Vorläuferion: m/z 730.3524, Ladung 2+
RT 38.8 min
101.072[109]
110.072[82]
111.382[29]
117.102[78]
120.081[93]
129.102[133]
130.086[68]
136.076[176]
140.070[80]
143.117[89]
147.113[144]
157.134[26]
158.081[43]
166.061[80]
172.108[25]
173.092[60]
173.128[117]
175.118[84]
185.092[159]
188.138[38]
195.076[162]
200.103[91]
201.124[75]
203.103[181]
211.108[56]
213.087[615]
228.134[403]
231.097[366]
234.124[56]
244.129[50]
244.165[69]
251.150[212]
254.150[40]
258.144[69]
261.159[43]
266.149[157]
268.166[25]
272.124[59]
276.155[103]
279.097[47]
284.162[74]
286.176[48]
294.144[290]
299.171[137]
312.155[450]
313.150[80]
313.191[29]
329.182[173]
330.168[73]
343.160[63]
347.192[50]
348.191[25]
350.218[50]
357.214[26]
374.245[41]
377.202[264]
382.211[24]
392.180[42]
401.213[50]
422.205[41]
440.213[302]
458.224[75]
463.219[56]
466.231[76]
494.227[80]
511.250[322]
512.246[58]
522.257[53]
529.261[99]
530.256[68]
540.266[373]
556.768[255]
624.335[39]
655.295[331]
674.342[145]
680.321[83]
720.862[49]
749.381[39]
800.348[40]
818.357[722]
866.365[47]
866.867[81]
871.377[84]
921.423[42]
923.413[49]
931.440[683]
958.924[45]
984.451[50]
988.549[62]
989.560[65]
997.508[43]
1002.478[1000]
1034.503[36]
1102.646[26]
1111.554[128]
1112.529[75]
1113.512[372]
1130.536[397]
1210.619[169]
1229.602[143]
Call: ETVQALYDYTEK
Assignment confidence: near certain, 99%
Modifications: none | Calculated monoisotopic mass: 1458.6878 Da | Error: +1.6 ppm | Share of listed intensity explained: 68% | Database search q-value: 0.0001 | Organism: Psylliodes chrysocephalus | Residues whose order the peaks leave open: E1-T2
Fragment assignments:
101.07: imm. Q
129.10: y1-18
130.09: y1-17
136.08: imm. Y
147.11: y1
172.11: QA-28 internal
173.13: TV-28 internal
200.10: QA internal
201.12: TV internal
203.10: a2
213.09: b2-18
228.13: VQ internal
231.10: b2
258.14: y2-18
276.16: y2
279.10: YD internal
299.17: VQA internal
312.16: b3-18
329.18: TVQ internal
330.17: b3
348.19: ALY internal
377.20: y3
392.18: LYD internal
440.21: b4-18
458.22: b4
463.22: ALYD internal
511.25: b5-18
522.26: y4-18
529.26: b5
540.27: y4
556.77: y9-18^2
624.34: b6-18
655.30: y5
800.35: y6-18
818.36: y6
931.44: y7
1002.48: y8
1112.53: y9-18
1113.51: y9-17
1130.54: y9
1229.60: y10

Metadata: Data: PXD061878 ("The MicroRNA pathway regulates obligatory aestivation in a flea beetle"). The sample was prepared from Psylliodes chrysocephalus. The sample: material: whole body, adult females (pool of 4). Protease: trypsin. The instrument was Q Exactive, and the fragmentation method was HCD.